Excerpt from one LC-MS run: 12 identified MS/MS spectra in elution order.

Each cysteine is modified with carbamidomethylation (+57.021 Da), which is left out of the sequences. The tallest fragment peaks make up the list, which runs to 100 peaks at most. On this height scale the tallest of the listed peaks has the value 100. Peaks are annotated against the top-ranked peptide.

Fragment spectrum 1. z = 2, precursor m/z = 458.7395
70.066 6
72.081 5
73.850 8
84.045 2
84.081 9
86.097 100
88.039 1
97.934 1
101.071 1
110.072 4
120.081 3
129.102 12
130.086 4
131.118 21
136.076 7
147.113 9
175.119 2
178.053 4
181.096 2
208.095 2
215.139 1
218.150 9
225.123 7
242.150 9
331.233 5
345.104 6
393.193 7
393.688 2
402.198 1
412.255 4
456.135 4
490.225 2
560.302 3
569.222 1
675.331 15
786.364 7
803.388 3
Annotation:
imm(Q-NH3): 84.045
imm(K-NH3): 84.081
imm(L/I): 86.097
imm(D): 88.039
imm(Q): 101.071
y1-H2O+: 129.102
y1-NH3+: 130.086
y1+: 147.113
y2+: 218.150
b2-NH3+: 225.123
b2+: 242.150
y3+: 331.233
internal DND: 345.104
y7-H2O++: 393.193
y7-NH3++: 393.688
y7++: 402.198
y5+: 560.302
b5-NH3+: 569.222
y6+: 675.331
y7-NH3+: 786.364
y7+: 803.388
Proposed peptide: LQDNDIAK
How sure: 0.99
Modifications: none
Mass error: -1.9 ppm
Organism: Nematostella vectensis
Order not fixed by the main ion series: N4-D5

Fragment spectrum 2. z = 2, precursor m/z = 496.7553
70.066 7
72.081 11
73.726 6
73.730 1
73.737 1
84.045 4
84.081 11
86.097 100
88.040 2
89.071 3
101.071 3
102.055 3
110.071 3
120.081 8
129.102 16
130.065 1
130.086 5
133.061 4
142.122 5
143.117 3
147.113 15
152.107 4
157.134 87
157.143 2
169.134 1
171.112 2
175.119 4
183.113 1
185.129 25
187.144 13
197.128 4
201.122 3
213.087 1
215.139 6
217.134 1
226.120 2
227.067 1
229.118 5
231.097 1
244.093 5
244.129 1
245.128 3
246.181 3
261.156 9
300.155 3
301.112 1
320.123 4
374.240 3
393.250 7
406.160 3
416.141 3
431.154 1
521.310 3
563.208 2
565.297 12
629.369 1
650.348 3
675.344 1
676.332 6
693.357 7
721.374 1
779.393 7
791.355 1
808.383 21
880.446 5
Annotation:
imm(V): 72.081
imm(Q-NH3): 84.045
imm(K-NH3): 84.081
imm(L/I): 86.097
imm(D): 88.040
imm(Q): 101.071
imm(F): 120.081
y1-H2O+: 129.102
y1-NH3+: 130.086
y1+: 147.113
a2+: 157.134
b2+: 185.129
internal LD-CO: 201.122
internal LD: 229.118
internal DQ: 244.093
y2+: 246.181
b3+: 300.155
internal DQG: 301.112
internal GDF: 320.123
y3+: 393.250
internal DQGD: 416.141
y5+: 565.297
y6-H2O+: 675.344
y6-NH3+: 676.332
y6+: 693.357
y7-NH3+: 791.355
y7+: 808.383
Proposed peptide: ALDQGDFVK
How sure: 0.99
Modifications: none
Mass error: -1.4 ppm
Organism: Nematostella vectensis
Order not fixed by the main ion series: A1-L2, G5-D6

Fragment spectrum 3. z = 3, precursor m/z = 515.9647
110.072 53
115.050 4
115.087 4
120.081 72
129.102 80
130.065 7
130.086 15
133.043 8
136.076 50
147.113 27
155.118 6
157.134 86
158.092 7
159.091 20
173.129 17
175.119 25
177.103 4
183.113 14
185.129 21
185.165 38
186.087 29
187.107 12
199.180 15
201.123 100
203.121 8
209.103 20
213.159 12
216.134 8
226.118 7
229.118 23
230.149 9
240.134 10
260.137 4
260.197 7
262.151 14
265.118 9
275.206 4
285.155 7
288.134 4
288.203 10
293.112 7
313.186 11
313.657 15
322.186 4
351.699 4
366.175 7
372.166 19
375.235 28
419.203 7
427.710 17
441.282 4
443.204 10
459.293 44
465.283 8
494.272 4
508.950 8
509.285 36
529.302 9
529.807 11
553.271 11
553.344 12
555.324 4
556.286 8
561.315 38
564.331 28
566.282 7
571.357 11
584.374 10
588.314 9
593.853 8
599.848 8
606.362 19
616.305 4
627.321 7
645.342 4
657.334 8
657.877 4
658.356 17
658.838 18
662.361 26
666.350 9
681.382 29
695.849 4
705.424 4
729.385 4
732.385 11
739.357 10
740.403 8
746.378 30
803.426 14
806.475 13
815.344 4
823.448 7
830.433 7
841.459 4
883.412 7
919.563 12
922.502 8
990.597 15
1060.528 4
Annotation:
imm(H): 110.072
imm(F): 120.081
y1-H2O+: 129.102
y1-NH3+: 130.086
imm(Y): 136.076
y1+: 147.113
a2+: 157.134
b2+: 185.129
y4++: 230.149
y2+: 275.206
internal PSK: 313.186
internal HAL: 322.186
internal YAH: 372.166
y4-H2O+: 441.282
internal YAHA: 443.204
y4+: 459.293
y10-H2O++: 555.324
b5+: 556.286
y10++: 564.331
y11++: 599.848
y5+: 606.362
b6+: 627.321
y12++: 681.382
y6+: 705.424
b7+: 740.403
y7+: 806.475
b8-H2O+: 823.448
b8+: 841.459
y8+: 919.563
b9-H2O+: 922.502
y9+: 990.597
Proposed peptide: AIYAHALTVFPSKK
How sure: 0.99
Modifications: none
Mass error: +0.5 ppm
Order not fixed by the main ion series: A1-I2, P11-S12

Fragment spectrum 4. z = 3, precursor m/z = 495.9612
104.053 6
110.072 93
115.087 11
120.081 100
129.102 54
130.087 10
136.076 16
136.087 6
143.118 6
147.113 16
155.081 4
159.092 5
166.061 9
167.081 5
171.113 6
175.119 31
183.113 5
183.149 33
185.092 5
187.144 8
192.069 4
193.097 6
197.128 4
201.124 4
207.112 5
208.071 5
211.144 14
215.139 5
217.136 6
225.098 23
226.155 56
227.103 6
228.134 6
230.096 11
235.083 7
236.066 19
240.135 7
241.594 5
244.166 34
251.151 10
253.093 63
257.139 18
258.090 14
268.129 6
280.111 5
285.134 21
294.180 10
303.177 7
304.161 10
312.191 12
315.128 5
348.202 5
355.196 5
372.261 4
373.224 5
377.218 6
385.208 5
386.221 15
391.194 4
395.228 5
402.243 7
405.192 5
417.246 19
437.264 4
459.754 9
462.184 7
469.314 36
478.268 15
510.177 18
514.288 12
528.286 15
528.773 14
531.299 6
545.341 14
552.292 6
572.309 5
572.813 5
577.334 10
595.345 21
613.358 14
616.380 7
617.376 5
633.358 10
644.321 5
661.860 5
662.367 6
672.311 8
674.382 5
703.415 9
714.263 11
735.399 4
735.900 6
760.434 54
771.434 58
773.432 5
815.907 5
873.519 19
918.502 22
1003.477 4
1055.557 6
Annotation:
imm(F): 120.081
y1-H2O+: 129.102
y1-NH3+: 130.087
y1+: 147.113
a2+: 183.149
b2+: 211.144
y2-H2O+: 226.155
y2+: 244.166
b3-H2O+: 294.180
b3+: 312.191
y3+: 372.261
internal FPK: 373.224
b4-H2O+: 395.228
y8++: 437.264
y4+: 469.314
b5+: 514.288
b6-H2O+: 595.345
b6+: 613.358
y5+: 616.380
y6+: 703.415
y7+: 760.434
y8+: 873.519
Proposed peptide: PLTTTVIGSFPKPK
How sure: 0.99
Modifications: none
Mass error: +1.0 ppm
Organism: Nematostella vectensis
Order not fixed by the main ion series: P1-L2

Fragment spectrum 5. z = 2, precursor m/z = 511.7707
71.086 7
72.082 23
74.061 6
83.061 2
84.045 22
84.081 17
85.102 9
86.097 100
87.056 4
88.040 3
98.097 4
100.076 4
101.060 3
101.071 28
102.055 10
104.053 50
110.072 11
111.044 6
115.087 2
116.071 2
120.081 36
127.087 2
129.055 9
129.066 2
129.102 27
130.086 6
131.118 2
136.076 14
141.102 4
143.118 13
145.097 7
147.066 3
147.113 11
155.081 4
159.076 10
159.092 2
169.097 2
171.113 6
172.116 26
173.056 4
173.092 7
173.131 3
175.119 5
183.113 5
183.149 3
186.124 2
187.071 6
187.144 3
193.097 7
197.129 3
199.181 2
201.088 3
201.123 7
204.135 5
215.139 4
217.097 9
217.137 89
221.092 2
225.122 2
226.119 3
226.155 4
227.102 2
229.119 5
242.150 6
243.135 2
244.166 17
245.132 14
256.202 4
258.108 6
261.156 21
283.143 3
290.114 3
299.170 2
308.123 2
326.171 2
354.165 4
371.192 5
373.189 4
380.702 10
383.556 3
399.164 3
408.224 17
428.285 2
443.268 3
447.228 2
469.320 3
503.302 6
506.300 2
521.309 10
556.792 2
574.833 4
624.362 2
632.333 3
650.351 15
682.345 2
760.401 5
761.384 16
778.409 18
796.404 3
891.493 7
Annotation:
imm(E-H2O): 84.045
imm(K-NH3): 84.081
imm(L/I): 86.097
imm(Q): 101.071
imm(E): 102.055
imm(M): 104.053
imm(F): 120.081
y1-H2O+: 129.102
y1-NH3+: 130.086
y1+: 147.113
y2-H2O+: 186.124
y2+: 204.135
internal EL-CO: 215.139
a2+: 217.137
internal EL-H2O: 225.122
internal LQ: 242.150
internal EL: 243.135
b2+: 245.132
internal QE: 258.108
y3+: 261.156
internal LQE: 371.192
b3+: 373.189
y7-H2O++: 380.702
y4+: 408.224
y5+: 521.309
y6+: 650.351
y7-H2O+: 760.401
y7-NH3+: 761.384
y7+: 778.409
y8+: 891.493
Proposed peptide: MLQELFGGK
How sure: 0.99
Modifications: none
Mass error: +0.2 ppm
Organism: Nematostella vectensis
Order not fixed by the main ion series: none

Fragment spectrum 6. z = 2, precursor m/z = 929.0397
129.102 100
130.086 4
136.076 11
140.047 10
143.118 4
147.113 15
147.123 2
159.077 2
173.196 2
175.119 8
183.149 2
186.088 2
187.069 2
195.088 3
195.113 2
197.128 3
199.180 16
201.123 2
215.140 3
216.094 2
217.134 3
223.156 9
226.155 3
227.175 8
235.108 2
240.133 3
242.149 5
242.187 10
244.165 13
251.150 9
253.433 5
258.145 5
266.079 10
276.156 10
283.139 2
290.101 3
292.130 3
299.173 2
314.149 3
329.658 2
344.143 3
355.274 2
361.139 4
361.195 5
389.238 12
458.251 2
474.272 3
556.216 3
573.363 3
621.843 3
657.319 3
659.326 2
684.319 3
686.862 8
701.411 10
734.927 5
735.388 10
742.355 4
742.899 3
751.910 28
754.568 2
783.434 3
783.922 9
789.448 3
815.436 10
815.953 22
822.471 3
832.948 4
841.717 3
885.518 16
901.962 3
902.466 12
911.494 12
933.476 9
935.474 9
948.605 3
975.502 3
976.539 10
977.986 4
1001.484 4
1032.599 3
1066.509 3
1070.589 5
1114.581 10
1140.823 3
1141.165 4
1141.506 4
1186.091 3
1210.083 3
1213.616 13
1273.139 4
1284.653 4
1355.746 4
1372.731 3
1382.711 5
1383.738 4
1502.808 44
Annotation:
y1-H2O+: 129.102
y1-NH3+: 130.086
y1+: 147.113
a2+: 199.180
b2+: 227.175
y2-H2O+: 258.145
y2+: 276.156
internal DEV: 344.143
b3+: 355.274
y3+: 389.238
y5+: 573.363
internal PDEVDK: 684.319
b13++: 734.927
y13-H2O++: 742.899
y13++: 751.910
y14++: 815.953
b12+: 1355.746
y13+: 1502.808
Proposed peptide: ILKPDEVDKFVAIIEK
How sure: 0.90
Modifications: none
Mass error: -0.6 ppm
Organism: Nematostella vectensis
Order not fixed by the main ion series: P4-V11

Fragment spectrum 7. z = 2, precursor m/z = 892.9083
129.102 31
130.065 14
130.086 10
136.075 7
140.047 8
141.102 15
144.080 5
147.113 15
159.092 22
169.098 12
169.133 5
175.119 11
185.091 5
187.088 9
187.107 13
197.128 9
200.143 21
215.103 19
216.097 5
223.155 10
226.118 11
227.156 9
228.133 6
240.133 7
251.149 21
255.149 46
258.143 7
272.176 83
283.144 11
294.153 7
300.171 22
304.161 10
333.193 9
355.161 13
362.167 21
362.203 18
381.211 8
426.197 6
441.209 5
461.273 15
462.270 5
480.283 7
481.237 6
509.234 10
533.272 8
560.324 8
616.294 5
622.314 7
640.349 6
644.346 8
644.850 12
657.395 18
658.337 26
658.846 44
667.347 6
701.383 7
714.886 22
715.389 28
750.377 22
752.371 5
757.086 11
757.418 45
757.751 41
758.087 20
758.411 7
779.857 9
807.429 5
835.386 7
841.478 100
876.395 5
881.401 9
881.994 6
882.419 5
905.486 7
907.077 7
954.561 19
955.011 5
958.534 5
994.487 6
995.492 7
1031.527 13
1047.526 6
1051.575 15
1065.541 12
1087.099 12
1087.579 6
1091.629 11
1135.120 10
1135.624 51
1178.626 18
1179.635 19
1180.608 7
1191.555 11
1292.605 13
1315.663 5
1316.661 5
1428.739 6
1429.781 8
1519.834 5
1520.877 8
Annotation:
y1-H2O+: 129.102
y1-NH3+: 130.086
y1+: 147.113
imm(W): 159.092
a2+: 187.107
b2+: 215.103
y2+: 333.193
b3+: 362.167
y4+: 560.324
y15++: 835.386
y10+: 1031.527
y11+: 1191.555
y12+: 1292.605
Proposed peptide: DVFMTCGGNGSVNLWK
How sure: 0.90
Modifications: only the fixed ones
Mass error: -0.1 ppm
Organism: Nematostella vectensis
Order not fixed by the main ion series: G7-V12, N13-L14

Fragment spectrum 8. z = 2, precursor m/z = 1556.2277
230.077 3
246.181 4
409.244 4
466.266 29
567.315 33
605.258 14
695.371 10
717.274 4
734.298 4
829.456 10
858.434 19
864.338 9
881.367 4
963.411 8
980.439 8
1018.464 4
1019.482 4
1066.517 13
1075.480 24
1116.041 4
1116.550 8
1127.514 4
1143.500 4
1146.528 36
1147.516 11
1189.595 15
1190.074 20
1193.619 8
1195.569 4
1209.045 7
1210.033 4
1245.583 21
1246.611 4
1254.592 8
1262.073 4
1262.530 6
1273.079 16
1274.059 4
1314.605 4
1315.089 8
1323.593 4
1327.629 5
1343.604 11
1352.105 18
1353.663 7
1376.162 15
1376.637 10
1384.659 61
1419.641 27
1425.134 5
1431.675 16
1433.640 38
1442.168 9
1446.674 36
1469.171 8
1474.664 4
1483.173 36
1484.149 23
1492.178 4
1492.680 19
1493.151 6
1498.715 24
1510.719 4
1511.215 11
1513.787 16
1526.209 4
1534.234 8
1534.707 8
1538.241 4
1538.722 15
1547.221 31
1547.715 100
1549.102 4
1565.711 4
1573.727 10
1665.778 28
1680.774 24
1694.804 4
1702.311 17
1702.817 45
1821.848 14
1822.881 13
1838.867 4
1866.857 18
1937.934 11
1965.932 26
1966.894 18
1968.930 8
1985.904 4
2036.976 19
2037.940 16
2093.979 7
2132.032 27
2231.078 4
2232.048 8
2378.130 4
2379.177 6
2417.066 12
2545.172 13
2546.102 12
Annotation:
internal DN: 230.077
y2+: 246.181
y3+: 409.244
y4+: 466.266
y5+: 567.315
b5+: 605.258
y6+: 695.371
b6-NH3+: 717.274
b6+: 734.298
y7+: 858.434
b7-NH3+: 864.338
b7+: 881.367
b8-NH3+: 963.411
b8+: 980.439
y8+: 1018.464
y17++: 1066.517
y9+: 1075.480
y18++: 1116.041
y18++ isotope: 1116.550
b18++: 1127.514
b9+: 1143.500
y10+: 1146.528
y19++: 1189.595
b19++: 1209.045
y11+: 1245.583
b20++: 1273.079
b21-H2O++: 1314.605
b21-NH3++: 1315.089
b21++: 1323.593
y21++: 1327.629
b22-NH3++: 1343.604
b22++: 1352.105
y22-NH3++: 1376.162
y22++: 1384.659
b23-NH3++: 1425.134
y12+: 1431.675
b23++: 1433.640
y23++: 1442.168
b11+: 1446.674
b24-NH3++: 1474.664
b24++: 1483.173
y24++: 1498.715
prec-H2O++: 1547.221
prec-NH3++: 1547.715
y14+: 1665.778
b13+: 1680.774
a14+: 1838.867
b14+: 1866.857
a15+: 1937.934
b15+: 1965.932
y16+: 1968.930
b16+: 2036.976
b17+: 2093.979
y17+: 2132.032
y18+: 2231.078
y19+: 2378.130
b19+: 2417.066
b20+: 2545.172
Proposed peptide: DIDNFEFVYFRPHWVAGCYQTGYVK
How sure: 0.99
Modifications: only the fixed ones
Mass error: +0.7 ppm
Organism: Nematostella vectensis
Order not fixed by the main ion series: F10-R11, P12-H13

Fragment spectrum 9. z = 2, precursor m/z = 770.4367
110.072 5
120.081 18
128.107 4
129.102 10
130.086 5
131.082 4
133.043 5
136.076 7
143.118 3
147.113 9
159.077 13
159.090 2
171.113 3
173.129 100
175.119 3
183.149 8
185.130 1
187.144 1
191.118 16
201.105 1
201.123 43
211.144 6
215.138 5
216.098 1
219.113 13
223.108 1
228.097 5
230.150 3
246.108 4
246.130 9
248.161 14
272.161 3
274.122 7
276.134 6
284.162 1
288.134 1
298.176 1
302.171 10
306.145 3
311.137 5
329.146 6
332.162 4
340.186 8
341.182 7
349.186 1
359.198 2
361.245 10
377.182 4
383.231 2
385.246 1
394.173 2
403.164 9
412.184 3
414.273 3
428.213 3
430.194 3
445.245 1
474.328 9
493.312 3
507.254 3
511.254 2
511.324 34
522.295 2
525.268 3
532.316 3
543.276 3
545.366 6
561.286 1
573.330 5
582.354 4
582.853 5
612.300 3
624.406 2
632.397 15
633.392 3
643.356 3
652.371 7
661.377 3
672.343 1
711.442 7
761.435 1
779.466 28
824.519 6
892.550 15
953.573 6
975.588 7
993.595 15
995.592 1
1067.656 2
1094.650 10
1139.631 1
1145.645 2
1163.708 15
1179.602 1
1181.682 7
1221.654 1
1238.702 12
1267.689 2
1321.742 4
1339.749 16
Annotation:
imm(F): 120.081
y1-H2O+: 129.102
y1-NH3+: 130.086
internal TG-CO: 131.082
y1+: 147.113
internal TG: 159.077
a2+: 173.129
internal AL: 185.130
internal IT-CO: 187.144
b2+: 201.123
internal IT: 215.138
internal TGS-H2O: 228.097
y2-H2O+: 230.150
internal TGS: 246.108
y2+: 248.161
internal ITG: 272.161
b3-H2O+: 284.162
internal FSA-H2O: 288.134
b3+: 302.171
internal FSA: 306.145
b4-H2O+: 341.182
y3+: 361.245
internal SALL: 385.246
b5-H2O+: 428.213
y4+: 474.328
y5+: 545.366
y6+: 632.397
y13-H2O++: 661.377
prec-H2O++: 761.435
y7+: 779.466
y8+: 892.550
y9-H2O+: 975.588
y9+: 993.595
y10+: 1094.650
y11+: 1181.682
y12+: 1238.702
y13-H2O+: 1321.742
y13+: 1339.749
Proposed peptide: SITGSTTLFSALLTK
How sure: 0.99
Modifications: none
Mass error: +2.1 ppm
Organism: Nematostella vectensis
Order not fixed by the main ion series: S1-I2

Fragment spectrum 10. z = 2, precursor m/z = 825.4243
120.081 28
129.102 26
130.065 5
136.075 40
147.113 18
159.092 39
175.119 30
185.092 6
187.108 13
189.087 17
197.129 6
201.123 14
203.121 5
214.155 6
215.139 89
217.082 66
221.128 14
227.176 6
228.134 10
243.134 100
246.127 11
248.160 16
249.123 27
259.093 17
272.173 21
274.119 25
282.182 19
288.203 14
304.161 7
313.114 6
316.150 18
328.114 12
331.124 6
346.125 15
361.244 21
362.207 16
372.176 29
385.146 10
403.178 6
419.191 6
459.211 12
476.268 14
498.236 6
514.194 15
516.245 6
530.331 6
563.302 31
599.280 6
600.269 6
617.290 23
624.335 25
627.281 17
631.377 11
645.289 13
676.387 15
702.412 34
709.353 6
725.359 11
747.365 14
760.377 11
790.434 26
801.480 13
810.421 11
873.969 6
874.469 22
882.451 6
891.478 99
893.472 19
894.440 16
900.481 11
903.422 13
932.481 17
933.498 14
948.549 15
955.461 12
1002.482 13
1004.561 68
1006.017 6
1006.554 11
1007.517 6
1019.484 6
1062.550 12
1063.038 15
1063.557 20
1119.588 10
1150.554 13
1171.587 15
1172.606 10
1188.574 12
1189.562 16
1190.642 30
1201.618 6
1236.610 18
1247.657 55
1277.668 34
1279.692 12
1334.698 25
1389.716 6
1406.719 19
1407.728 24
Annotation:
imm(F): 120.081
y1+: 175.119
a2+: 189.087
b2+: 217.082
y2+: 288.203
b3+: 316.150
b4+: 403.178
y4+: 530.331
internal PSDFVA: 617.290
y11++: 624.335
y5+: 631.377
y6+: 702.412
y7+: 801.480
y8+: 948.549
y11+: 1247.657
y12+: 1334.698
Proposed peptide: SEVSPSDFVATLELR
How sure: 0.99
Modifications: none
Mass error: +2.0 ppm
Organism: Nematostella vectensis
Order not fixed by the main ion series: S1-E2, P5-D7, L12-E13
Further peaks fit a co-eluting peptide: IEESWITNLSDLTK, 2+, precursor 824.93. Ions: y1+ 147.113, b2+ 243.134, y2+ 248.160, y3+ 361.244, b3+ 372.176, b4+ 459.211, y4+ 476.268, y5+ 563.302, b5+ 645.289, y6+ 676.387, y7+ 790.434, y8+ 891.478, y9+ 1004.561, y10+ 1190.642, y11+ 1277.668, y12+ 1406.719

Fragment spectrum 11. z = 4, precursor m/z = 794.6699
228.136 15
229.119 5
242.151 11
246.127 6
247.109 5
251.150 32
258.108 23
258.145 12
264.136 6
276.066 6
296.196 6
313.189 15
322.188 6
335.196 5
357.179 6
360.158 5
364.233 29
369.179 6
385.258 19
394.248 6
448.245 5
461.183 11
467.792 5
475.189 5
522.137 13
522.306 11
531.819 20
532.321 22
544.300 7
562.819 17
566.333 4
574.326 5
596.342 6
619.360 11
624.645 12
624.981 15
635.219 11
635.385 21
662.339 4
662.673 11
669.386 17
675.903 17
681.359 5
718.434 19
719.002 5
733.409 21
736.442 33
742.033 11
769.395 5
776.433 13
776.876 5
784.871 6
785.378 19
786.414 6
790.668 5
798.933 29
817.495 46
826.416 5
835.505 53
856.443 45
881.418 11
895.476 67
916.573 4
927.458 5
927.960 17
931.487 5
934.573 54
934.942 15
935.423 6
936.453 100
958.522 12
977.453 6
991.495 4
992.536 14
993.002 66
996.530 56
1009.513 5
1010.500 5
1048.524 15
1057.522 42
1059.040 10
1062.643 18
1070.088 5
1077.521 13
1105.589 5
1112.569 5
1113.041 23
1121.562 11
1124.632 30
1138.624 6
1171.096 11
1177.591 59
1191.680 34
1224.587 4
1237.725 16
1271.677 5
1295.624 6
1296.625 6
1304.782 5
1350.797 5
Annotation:
internal VQ: 228.136
internal DL: 229.119
internal HL: 251.150
internal QE: 258.108
internal CD: 276.066
b3-H2O+: 296.196
internal LAH: 322.188
y5++: 335.196
internal VQE: 357.179
internal MDL: 360.158
y3+: 385.258
y7++: 448.245
b9++: 467.792
internal DMDL: 475.189
internal CDMD: 522.137
b5+: 522.306
b10++: 531.819
y4+: 532.321
y9++: 562.819
b11++: 596.342
y10++: 619.360
y15+++: 624.645
y15+++ isotope: 624.981
b6+: 635.385
y16+++: 662.339
y5+: 669.386
y11++: 675.903
b7-H2O+: 718.434
y12++: 733.409
b7+: 736.442
y13++: 798.933
b8-H2O+: 817.495
b8+: 835.505
y14++: 856.443
y7+: 895.476
b9-H2O+: 916.573
y15-H2O++: 927.458
y15-NH3++: 927.960
b9+: 934.573
y15++: 936.453
y25+++: 992.536
y16++: 993.002
y8+: 996.530
y17-H2O++: 1048.524
y17++: 1057.522
b10+: 1062.643
y18-H2O++: 1112.569
y18-NH3++: 1113.041
y18++: 1121.562
y9+: 1124.632
y19++: 1171.096
b11+: 1191.680
y10+: 1237.725
b12+: 1304.782
y11+: 1350.797
Proposed peptide: VTLAHLTVVQELCDMDLLKTPEHFPIR
How sure: 0.99
Modifications: only the fixed ones
Mass error: -2.0 ppm
Organism: Nematostella vectensis
Order not fixed by the main ion series: V1-T2, L3-H5, P21-E22, P25-R27

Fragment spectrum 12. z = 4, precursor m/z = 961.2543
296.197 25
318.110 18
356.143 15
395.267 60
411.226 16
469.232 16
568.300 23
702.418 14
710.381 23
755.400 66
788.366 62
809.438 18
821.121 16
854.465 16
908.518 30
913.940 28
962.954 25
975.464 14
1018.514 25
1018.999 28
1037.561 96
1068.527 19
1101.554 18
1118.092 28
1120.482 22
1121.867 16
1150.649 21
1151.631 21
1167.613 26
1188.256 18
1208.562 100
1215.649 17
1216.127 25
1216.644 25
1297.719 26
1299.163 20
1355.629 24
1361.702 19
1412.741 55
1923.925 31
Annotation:
internal PVV: 296.197
internal PEE: 356.143
internal PVVV: 395.267
internal DPVV: 411.226
internal IPEE: 469.232
internal PEELV: 568.300
b7+: 710.381
y6+: 788.366
b8+: 809.438
b9+: 908.518
y16++: 1018.514
b10+: 1037.561
b11+: 1150.649
y9+: 1208.562
y20++: 1215.649
b12+: 1297.719
y10+: 1355.629
b13+: 1412.741
Proposed peptide: VPISGQQVVEIFDPVVVIPEELVFPWHPQMEQR
How sure: 0.90
Modifications: none
Mass error: -0.8 ppm
Order not fixed by the main ion series: V1-Q7, P14-V17, I18-V23, P25-H27, P28-R33

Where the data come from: The sample comes from Nematostella vectensis. The protease here was trypsin. The fragmentation method was HCD, and the measurements were made on Q Exactive.